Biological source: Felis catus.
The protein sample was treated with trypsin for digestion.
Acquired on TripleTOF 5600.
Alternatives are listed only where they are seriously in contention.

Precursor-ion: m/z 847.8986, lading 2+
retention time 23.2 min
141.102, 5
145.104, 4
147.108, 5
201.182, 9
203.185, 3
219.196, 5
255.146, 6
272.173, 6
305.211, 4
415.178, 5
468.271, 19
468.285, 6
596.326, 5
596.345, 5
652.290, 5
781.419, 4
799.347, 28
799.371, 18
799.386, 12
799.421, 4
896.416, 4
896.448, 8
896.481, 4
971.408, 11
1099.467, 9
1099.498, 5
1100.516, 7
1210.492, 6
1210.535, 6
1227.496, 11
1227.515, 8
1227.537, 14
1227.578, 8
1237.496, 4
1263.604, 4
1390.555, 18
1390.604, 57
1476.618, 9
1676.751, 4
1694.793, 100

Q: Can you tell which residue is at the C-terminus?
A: R (arginine).

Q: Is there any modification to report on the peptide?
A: Yes, report an iTRAQ 8-plex tag on the N-terminus and carbamidomethylation on C9.

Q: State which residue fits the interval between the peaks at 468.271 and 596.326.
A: A gap of 128.055 fits glutamine (Q), residue mass 128.059.

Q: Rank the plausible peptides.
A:
  [iTRAQ8plex]-YQQGDFGYC[Carbamidomethyl]PR	confident

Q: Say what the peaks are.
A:
272.173 → y2
652.290 → y5
799.347 → y6
971.408 → y8
1099.467 → y9
1227.515 → y10
468.271 → b1
596.326 → b2
781.419 → b4
896.448 → b5
1100.516 → b7
1263.604 → b8
255.146 → y2-NH3
415.178 → y3-NH3
1210.492 → y10-NH3
1694.793 → p
305.211 → tag ion